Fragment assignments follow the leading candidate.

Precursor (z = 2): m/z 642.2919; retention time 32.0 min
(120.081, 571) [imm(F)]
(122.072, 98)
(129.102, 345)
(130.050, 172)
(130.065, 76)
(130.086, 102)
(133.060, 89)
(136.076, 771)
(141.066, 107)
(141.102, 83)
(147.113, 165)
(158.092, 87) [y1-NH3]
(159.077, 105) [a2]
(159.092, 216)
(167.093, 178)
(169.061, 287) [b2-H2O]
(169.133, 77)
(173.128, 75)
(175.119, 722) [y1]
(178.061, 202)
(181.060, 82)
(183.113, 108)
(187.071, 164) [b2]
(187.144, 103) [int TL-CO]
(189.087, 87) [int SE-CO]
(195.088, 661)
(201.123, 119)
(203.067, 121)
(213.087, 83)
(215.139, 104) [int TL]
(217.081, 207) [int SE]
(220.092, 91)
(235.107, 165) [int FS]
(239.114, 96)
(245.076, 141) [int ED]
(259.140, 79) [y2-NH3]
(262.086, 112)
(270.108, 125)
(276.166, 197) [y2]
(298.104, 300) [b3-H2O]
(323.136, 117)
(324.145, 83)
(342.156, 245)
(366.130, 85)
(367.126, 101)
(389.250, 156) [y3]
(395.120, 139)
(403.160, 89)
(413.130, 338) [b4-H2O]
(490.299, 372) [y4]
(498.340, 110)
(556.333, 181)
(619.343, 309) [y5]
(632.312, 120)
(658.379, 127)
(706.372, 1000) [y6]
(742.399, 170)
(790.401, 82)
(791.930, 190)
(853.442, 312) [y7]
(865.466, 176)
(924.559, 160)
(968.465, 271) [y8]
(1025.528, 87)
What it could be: {"EGEDFSETLTR": "very high, 99%"}
Mods: none
Elemental formula: C53H82N14O23
Calculated mass: 1282.5677 Da
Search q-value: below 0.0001
Protein match: Endoplasmic reticulum chaperone BiP (Hspa5, P20029)
Protein positions: 315-325
Species: Mus musculus

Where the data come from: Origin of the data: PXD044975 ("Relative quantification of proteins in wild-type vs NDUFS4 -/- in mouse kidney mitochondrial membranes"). The material is from Mus musculus. The study examines how loss of complex I subunit NDUFS4, in a mouse model of Leigh syndrome, affects complex I structure, assembly and function. This dataset gives label-free relative quantification of proteins in kidney mitochondrial membranes from wild-type and ndufs4 knockout littermates, with repeated injections of one sample per genotype. Recorded for this sample: material: kidney mitochondrial membranes; genotype: wild type; health: healthy; time: age 4-5 weeks. The peptides result from digestion with trypsin. Fragmentation was carried out by HCD, with Q Exactive HF as the instrument.